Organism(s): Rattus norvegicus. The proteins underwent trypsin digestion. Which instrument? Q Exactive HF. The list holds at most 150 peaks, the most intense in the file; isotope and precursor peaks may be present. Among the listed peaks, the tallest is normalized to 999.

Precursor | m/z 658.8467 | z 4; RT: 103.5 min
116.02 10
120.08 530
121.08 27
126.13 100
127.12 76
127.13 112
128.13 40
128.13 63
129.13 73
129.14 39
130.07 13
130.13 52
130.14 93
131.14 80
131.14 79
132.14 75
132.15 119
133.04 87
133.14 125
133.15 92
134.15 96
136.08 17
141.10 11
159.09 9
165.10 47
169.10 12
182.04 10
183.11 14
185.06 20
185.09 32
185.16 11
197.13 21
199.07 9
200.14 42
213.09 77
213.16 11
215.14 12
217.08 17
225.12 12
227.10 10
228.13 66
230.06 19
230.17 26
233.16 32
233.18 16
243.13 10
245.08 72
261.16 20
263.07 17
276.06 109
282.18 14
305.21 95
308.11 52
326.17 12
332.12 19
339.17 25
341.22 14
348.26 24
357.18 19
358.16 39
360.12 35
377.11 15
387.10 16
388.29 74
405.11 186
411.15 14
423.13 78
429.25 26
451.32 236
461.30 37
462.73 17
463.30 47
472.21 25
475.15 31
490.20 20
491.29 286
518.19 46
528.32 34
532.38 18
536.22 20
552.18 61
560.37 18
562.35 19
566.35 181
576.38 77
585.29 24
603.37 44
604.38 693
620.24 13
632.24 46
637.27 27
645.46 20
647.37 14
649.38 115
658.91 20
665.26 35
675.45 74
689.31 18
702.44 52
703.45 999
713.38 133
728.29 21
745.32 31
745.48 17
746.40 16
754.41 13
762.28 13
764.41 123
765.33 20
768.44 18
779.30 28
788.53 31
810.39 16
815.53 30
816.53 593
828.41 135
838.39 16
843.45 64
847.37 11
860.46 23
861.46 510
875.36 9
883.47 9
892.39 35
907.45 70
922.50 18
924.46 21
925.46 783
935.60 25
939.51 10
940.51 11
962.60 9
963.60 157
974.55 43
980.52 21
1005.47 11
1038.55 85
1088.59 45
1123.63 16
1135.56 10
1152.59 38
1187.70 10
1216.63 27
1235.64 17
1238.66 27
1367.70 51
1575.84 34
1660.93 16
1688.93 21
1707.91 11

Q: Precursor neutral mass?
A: 2631.358 Da [(m/z − 1.00728) × 4].

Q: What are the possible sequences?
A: [TMTpro]-WLVLFC[Carbamidomethyl]DEINLPDM[Oxidation]DK[TMTpro]
Estimated confidence: near certain, 99%

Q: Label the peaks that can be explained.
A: 120.08 Imm-F | 121.08 Imm-F iso1 | 126.13 reporter | 127.12 reporter | 127.13 reporter | 128.13 reporter | 128.13 reporter | 129.13 reporter | 129.14 reporter | 130.13 reporter | 130.14 reporter | 131.14 reporter | 131.14 reporter | 132.14 reporter | 132.15 reporter | 133.04 Imm-C(cam) | 133.14 reporter | 133.15 reporter | 134.15 reporter | 159.09 Imm-W | 185.09 PD-28 internal | 185.16 LV-28 internal | 200.14 IN-28 internal | 213.09 PD internal | 213.16 LV internal | 215.14 EI-28 internal | 217.08 DE-28 internal | 225.12 EI-18 internal | 228.13 IN internal | 233.16 LF-28 internal | 243.13 EI internal | 245.08 DE internal | 261.16 LF internal | 263.07 DM[Oxidation] internal | 276.06 C[Carbamidomethyl]D internal | 305.21 whole tag | 308.11 FC[Carbamidomethyl] internal | 326.17 LPD internal | 339.17 EIN-18 internal | 341.22 INL internal | 357.18 EIN internal | 358.16 DEI internal | 360.12 PDM[Oxidation] internal | 387.10 C[Carbamidomethyl]DE-18 internal | 405.11 C[Carbamidomethyl]DE internal | 423.13 FC[Carbamidomethyl]D internal | 451.32 y1 | 463.30 a1 | 472.21 DEIN internal | 475.15 PDM[Oxidation]D internal | 491.29 b1 | 518.19 C[Carbamidomethyl]DEI internal | 536.22 LFC[Carbamidomethyl]D internal | 552.18 FC[Carbamidomethyl]DE internal | 566.35 y2 | 576.38 a2 | 604.38 b2 | 649.38 y3-64 | 675.45 a3 | 703.45 b3 | 713.38 y3 | 764.41 y4-64 | 788.53 a4 | 810.39 y4-18 | 816.53 b4 | 828.41 y4 | 861.46 y5-64 | 907.45 y5-18 | 925.46 y5 | 935.60 a5 | 963.60 b5 | 974.55 y6-64 | 1038.55 y6 | 1088.59 y7-64 | 1123.63 b6 | 1135.56 y7-17 | 1152.59 y7 | 1238.66 b7 | 1367.70 b8 | 1707.91 b11